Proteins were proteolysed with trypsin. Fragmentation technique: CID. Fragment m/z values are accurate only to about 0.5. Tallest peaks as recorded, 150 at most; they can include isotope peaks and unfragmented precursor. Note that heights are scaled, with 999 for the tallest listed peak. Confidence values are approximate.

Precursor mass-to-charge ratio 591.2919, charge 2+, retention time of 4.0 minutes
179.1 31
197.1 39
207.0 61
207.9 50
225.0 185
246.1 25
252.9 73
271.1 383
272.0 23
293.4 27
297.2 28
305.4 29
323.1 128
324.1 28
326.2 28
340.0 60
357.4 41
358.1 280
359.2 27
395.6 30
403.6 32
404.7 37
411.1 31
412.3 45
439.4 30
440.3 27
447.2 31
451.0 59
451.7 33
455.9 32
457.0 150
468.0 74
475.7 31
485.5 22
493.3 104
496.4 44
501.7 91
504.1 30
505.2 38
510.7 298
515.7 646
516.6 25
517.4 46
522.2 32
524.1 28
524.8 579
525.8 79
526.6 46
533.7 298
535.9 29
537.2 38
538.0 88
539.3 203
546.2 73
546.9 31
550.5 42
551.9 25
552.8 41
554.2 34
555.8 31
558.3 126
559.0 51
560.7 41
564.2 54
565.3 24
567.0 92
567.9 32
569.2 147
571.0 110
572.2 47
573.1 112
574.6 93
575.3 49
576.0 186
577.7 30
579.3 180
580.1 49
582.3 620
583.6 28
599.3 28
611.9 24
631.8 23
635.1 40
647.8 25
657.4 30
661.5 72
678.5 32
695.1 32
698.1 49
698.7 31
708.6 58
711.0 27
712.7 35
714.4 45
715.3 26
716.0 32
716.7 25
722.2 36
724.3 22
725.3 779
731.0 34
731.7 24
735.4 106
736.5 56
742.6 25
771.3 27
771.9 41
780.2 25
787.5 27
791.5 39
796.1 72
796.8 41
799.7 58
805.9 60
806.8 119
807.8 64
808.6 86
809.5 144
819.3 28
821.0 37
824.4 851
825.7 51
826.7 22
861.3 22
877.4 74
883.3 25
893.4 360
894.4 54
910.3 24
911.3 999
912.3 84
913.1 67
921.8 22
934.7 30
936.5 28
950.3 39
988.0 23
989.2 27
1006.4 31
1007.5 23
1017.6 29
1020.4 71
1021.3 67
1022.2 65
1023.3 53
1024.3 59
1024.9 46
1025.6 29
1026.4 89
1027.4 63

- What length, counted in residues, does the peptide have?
  Peptide length = 8 residues.

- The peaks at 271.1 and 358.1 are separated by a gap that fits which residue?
  The gap equals 87.0 and corresponds to serine (S), which has a residue mass of 87.0.

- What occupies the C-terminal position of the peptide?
  The residue is aspartate (D).

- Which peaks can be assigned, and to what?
  y2 271.1, y3 358.1, y3 isotope 359.2, y4 457.0, b7^2+ 524.8, b2 539.3, precursor-18^2+ 582.3, b4 725.3, b5 824.4, b6-18 893.4, b6-18 isotope 894.4, b6 911.3, b6 isotope 912.3

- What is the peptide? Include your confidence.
  1. [iTRAQ8plex]-YAGEVSHD (confidence 0.98)

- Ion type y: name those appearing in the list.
  y2, y3 and y4.

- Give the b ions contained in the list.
  b2, b4, b5, b6 and b7.